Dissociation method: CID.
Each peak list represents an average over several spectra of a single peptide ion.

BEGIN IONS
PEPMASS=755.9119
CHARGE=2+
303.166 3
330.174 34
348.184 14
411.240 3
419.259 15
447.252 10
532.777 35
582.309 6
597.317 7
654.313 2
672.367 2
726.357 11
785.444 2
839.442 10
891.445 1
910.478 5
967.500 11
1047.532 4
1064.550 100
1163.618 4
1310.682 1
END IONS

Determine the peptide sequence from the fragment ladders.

The precursor ion at m/z 755.9119 carries charge 2+, so its neutral mass is 1509.809 Da.

y ions: C-terminus first, starting mass water plus a proton (19.018):
y? 411.240: +392.222 = an unread stretch
y? 597.317: +186.077 = W
y? 726.357: +129.040 = E
y? 839.442: +113.085 = L/I
y? 910.478: +71.036 = A
y? 967.500: +57.022 = G
y? 1064.550: +97.050 = P
y? 1163.618: +99.068 = V
y? 1310.682: +147.064 = F
Final y -> MH+: 200.13 = tentatively L/I + S, or T + V, order unknown

b ions read from the N-terminal end; the starting point is a proton (1.007):
b? 348.184: +347.177 = an unread stretch
b? 447.252: +99.068 = V
b? 672.367: +225.115 = tentatively P + Q, order unknown
b? 785.444: +113.077 = L/I

What the steps support is <200.13>FVPGALEW<392.222>; they leave the rest open. Leu and Ile weigh the same, so both are written L.

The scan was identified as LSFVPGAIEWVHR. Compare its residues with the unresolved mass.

The gap of 200.13 is LS, calculated 200.116.
The gap of 392.222 is VHR, calculated 392.228.
Whole peptide: calculated 1509.809 Da, measured 1509.809.

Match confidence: 99%
Assignments: 1064.550 [y9], 532.777 [y9++], 330.174 [b3-H2O], 419.259 [a4], 348.184 [b3], 967.500 [y8], 726.357 [y5], 839.442 [y6], 447.252 [b4], 597.317 [y4], 582.309 [y10++], 910.478 [y7], 1163.618 [y10], 1047.532 [y9-NH3], 411.240 [y3], 654.313 [internal-PGAIEW], 672.367 [b7], 785.444 [b8], 1310.682 [y11]